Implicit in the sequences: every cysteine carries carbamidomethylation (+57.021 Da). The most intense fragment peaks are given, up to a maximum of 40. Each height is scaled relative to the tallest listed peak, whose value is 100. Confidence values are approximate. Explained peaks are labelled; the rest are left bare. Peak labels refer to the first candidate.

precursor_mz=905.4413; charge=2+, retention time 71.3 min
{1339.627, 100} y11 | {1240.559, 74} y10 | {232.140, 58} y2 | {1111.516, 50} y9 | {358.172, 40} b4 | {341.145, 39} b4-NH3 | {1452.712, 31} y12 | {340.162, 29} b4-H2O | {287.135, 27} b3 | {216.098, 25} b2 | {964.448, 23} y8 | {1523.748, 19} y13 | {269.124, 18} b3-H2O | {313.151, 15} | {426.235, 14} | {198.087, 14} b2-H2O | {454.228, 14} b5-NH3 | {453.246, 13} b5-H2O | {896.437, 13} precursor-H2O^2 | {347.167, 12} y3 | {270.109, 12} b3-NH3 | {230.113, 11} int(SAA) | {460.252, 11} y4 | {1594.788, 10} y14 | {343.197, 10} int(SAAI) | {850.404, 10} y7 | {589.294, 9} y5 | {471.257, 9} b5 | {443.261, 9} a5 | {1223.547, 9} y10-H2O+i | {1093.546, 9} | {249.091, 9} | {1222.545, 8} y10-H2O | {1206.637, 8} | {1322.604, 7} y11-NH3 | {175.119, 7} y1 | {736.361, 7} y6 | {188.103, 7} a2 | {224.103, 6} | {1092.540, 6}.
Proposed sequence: QSAAIVEFNNFEIDGR (confidence 99%)
PTMs: none
Monoisotopic mass: 1808.8693 Da
Precursor error: -0.7 ppm
Explained intensity: 92%
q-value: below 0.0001
Protein match: Enhancer binding protein 2 (EBP2), putative (EHI_056380, C4M6Y8)
Position in protein: 184-199

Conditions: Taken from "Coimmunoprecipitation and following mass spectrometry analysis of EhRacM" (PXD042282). Material from Entamoeba histolytica HM-1:IMSS was analysed. Digestion enzyme: trypsin. Mass spectrometer: Orbitrap Fusion Lumos.